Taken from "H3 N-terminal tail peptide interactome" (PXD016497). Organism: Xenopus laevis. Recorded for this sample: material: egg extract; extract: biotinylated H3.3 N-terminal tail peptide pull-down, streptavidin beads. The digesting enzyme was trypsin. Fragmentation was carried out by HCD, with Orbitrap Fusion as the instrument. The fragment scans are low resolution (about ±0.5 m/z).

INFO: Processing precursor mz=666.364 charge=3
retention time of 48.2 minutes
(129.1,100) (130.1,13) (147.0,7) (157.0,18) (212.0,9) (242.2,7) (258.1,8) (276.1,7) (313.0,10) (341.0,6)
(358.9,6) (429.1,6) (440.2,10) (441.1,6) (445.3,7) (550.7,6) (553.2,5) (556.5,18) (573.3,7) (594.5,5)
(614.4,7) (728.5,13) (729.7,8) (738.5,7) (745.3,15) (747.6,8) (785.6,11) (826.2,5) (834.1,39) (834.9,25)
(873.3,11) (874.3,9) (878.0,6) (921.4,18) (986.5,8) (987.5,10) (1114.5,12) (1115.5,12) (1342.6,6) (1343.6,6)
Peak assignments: {"129.1": "a2 or y1-H2O", "147.0": "y1", "157.0": "b2", "313.0": "b4-H2O", "445.3": "y4", "556.5": "y15+++", "573.3": "y5", "728.5": "y13++", "745.3": "y7", "785.6": "y14++", "834.1": "y15++", "873.3": "y8", "921.4": "y17++", "986.5": "y9", "1114.5": "y10", "1342.6": "y12", "1343.6": "y12 isotope"}
Likeliest peptide: GVSSPNLDIQLQATQAARK
Confidence: firm
Lower-ranked matches: none found
Calculated monoisotopic mass: 1996.0702 Da; Backbone bonds with an ion: 12 of 18; Organism: Xenopus laevis; Precursor neutral mass: 1996.070 Da